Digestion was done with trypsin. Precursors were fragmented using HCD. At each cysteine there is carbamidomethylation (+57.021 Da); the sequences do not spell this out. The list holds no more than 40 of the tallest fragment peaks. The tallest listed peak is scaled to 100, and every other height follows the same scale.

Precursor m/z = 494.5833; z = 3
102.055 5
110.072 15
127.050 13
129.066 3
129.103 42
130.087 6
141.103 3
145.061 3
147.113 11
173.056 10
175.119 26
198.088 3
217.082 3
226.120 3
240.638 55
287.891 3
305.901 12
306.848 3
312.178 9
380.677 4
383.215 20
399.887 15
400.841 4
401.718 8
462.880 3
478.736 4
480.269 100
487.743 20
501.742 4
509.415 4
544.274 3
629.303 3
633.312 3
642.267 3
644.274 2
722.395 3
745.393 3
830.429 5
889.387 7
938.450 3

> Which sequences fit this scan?
  GDDKKTDELPAHR	near certain

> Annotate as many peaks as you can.
175.119 -> y1; 312.178 -> y2; 383.215 -> y3; 480.269 -> y4; 240.638 -> y4++; 722.395 -> y6; 173.056 -> b2; 544.274 -> b5; 380.677 -> b7++; 889.387 -> b8; 501.742 -> b9++; 145.061 -> a2; 217.082 -> internal TD; 102.055 -> Imm-E; 110.072 -> Imm-H